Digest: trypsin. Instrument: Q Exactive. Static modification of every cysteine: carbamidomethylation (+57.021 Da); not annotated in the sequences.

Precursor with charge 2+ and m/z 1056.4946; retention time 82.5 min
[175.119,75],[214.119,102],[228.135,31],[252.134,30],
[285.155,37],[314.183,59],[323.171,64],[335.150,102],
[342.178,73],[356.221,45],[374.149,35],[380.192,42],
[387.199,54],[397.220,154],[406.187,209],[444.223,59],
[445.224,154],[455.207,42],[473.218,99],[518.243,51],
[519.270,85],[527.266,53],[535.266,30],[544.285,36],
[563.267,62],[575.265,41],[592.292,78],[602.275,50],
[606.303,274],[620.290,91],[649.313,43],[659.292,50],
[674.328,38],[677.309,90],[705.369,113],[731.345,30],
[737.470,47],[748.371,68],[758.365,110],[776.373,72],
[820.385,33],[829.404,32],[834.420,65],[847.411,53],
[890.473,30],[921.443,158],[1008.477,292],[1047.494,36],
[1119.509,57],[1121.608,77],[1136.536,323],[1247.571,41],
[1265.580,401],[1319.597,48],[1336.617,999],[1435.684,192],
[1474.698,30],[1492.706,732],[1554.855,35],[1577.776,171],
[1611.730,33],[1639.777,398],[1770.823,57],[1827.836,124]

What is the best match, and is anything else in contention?
GGVAGMFGVAEQSSEVSLACR
How sure: very high

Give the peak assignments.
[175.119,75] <y1>,[214.119,102] <b3>,[228.135,31] <GVA internal>,[252.134,30] <?>,
[285.155,37] <b4>,[314.183,59] <a5>,[323.171,64] <?>,[335.150,102] <y2>,
[342.178,73] <b5>,[356.221,45] <?>,[374.149,35] <?>,[380.192,42] <?>,
[387.199,54] <?>,[397.220,154] <?>,[406.187,209] <y3>,[444.223,59] <?>,
[445.224,154] <a6>,[455.207,42] <b6-H2O>,[473.218,99] <b6>,[518.243,51] <?>,
[519.270,85] <y4>,[527.266,53] <?>,[535.266,30] <?>,[544.285,36] <?>,
[563.267,62] <?>,[575.265,41] <?>,[592.292,78] <a7>,[602.275,50] <b7-H2O>,
[606.303,274] <y5>,[620.290,91] <b7>,[649.313,43] <a8>,[659.292,50] <b8-H2O>,
[674.328,38] <?>,[677.309,90] <b8>,[705.369,113] <y6>,[731.345,30] <?>,
[737.470,47] <?>,[748.371,68] <?>,[758.365,110] <b9-H2O>,[776.373,72] <b9>,
[820.385,33] <y15 2+>,[829.404,32] <b10-H2O>,[834.420,65] <y7>,[847.411,53] <b10>,
[890.473,30] <?>,[921.443,158] <y8>,[1008.477,292] <y9>,[1047.494,36] <parent-H2O 2+>,
[1119.509,57] <y10-NH3>,[1121.608,77] <?>,[1136.536,323] <y10>,[1247.571,41] <y11-H2O>,
[1265.580,401] <y11>,[1319.597,48] <y12-NH3>,[1336.617,999] <y12>,[1435.684,192] <y13>,
[1474.698,30] <y14-H2O>,[1492.706,732] <y14>,[1554.855,35] <?>,[1577.776,171] <?>,
[1611.730,33] <?>,[1639.777,398] <y15>,[1770.823,57] <y16>,[1827.836,124] <y17>

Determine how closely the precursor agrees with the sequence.
We calculate m/z 1056.4961, so the error is -1.4 ppm.

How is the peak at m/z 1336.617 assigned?
The peak at m/z 1336.617 belongs to y12, i.e. the last 12 residues (AEQSSEVSLACR), charge 1+.